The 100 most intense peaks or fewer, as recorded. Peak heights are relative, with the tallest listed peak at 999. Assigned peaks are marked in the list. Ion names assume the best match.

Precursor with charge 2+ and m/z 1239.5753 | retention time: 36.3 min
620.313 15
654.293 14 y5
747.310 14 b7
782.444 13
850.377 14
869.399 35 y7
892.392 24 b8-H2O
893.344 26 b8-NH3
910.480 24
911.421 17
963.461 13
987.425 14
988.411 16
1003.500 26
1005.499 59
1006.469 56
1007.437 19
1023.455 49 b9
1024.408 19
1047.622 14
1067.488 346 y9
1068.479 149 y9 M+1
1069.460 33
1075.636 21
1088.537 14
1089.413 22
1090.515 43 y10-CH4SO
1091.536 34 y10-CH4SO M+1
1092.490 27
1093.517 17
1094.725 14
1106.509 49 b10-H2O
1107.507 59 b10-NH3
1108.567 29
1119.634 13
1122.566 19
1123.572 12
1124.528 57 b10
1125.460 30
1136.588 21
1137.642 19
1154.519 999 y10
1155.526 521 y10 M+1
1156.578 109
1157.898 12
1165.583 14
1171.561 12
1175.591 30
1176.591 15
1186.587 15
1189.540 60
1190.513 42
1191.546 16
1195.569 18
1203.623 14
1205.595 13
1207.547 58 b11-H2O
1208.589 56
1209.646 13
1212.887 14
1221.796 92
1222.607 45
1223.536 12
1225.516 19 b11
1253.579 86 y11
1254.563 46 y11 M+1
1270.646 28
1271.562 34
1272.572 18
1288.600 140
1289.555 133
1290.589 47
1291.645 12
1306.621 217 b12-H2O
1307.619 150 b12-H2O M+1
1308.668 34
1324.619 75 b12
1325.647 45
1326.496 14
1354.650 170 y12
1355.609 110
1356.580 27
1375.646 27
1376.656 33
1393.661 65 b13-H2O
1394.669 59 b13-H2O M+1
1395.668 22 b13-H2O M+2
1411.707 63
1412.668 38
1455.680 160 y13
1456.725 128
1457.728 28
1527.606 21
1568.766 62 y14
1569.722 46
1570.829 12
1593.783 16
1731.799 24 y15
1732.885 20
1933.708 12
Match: NTELSSDYLTTVSPTSQC[+57.0215]SM[+15.9949]LK, high
Chemical formula: C102H168N26O41S2; Calculated mass: 2477.1302 Da; Explained intensity: 61%; Bonds covered: 9 of 21; Observed mass: 2477.136 Da; Order taken from the database: N1-D7, P14-T15, S16-Q17, C18-K22

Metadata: MS/MS on Orbitrap Fusion ETD, fragmentation by CID. Sample: chemically synthesised peptides.